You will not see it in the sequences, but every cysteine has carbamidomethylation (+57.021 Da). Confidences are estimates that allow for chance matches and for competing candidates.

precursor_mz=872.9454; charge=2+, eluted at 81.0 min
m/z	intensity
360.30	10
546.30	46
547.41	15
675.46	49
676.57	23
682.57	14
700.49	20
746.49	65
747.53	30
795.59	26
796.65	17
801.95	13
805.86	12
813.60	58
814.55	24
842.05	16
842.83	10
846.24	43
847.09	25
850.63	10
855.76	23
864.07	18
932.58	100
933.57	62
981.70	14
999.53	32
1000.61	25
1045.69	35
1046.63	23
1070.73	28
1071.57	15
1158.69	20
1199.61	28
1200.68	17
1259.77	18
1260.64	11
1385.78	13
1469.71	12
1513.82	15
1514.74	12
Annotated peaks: y3 (360.30); y4 (546.30); y5 (675.46); y6 (746.49); y7 (932.58); y8 (1045.69); y9 (1158.69); y10 (1259.77); b7 (700.49); b8 (813.60); b9 (999.53); b10 (1070.73); b11 (1199.61); b12 (1385.78); b13 (1513.82); b8-H2O (795.59); b9-H2O (981.70); p-H2O^2 (864.07); y4 13C (547.41); y5 13C (676.57); y6 13C (747.53); b8-H2O 13C (796.65); b8 13C (814.55); y7 13C (933.57); b9 13C (1000.61); y8 13C (1046.63); b10 13C (1071.57); b11 13C (1200.68); y10 13C (1260.64); b13 13C (1514.74)
Suggested sequence: ADADLTLLWAEWQGR (90%)
Theoretical neutral mass: 1743.8580 Da
Share of listed intensity explained: 83%
Cleavages seen: 9 of 14
Source protein: Dehydrogenase/reductase SDR family member 7 (Dhrs7, Q9CXR1)
Taxon: Mus musculus
Order taken from the database: A1-L5, G14-R15

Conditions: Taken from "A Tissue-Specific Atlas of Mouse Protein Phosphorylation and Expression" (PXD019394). Origin (species): Mus musculus. Recorded for this sample: run type: fraction series; material: brain; extract: whole proteome, in-gel tryptic digest; fraction: 9. Enzyme: trypsin. Acquisition details: instrument LTQ Orbitrap, fragmentation CID. Fragment m/z values are accurate only to about 0.5.